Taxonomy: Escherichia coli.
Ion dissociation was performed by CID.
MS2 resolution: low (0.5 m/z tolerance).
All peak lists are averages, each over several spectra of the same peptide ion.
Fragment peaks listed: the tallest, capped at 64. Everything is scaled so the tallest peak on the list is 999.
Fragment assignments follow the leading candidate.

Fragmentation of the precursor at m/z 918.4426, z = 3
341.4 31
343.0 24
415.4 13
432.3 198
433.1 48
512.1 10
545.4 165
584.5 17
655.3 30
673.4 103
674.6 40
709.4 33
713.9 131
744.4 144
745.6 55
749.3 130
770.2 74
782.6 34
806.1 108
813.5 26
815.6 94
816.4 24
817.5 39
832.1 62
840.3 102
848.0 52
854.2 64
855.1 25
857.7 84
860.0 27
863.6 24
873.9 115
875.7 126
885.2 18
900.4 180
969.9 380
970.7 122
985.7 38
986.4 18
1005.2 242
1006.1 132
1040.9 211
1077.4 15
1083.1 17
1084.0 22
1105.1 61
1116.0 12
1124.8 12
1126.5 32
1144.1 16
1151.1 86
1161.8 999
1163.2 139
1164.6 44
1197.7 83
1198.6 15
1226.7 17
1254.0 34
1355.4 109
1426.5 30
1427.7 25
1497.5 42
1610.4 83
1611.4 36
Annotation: y3+ +PC(cam)R 432.3, y4+ +L 545.4, y5+ +Q 673.4, y6+ +A 744.4, y7+ +A 815.6, y9+ +AV 985.7, y18++ 900.4, b12+ 1355.4, b13+ +A 1426.5, b13++ 713.9, b14+ +A 1497.5, b14++ 749.3, b15++ +L 806.1, b19++ 969.9, b21++ +AA 1040.9, b22++ +Q 1105.1, b23++ +L 1161.8, b16-H2O++ or y17-H2O++ 840.3, y25-H2O+++ or b17-H2O++ 875.7, y3+ isotope 433.1, y5+ isotope 674.6, y6+ isotope 745.6, y7+ isotope 816.4, b13+ isotope 1427.7
Interpretation: Q(pyro)FHEANNMTDALAALSAAVAAQLPC(cam)R [probable]
Elemental formula: C117H185N35O38S2; Theoretical neutral mass: 2752.3061 Da; Protein match: Aminopeptidase N (pepN, P04825); Protein positions: 703-728; Species: Escherichia coli; Residues whose order the peaks leave open: Q1-M8, T9-L12, S16-A17, A18-V19, P24-R26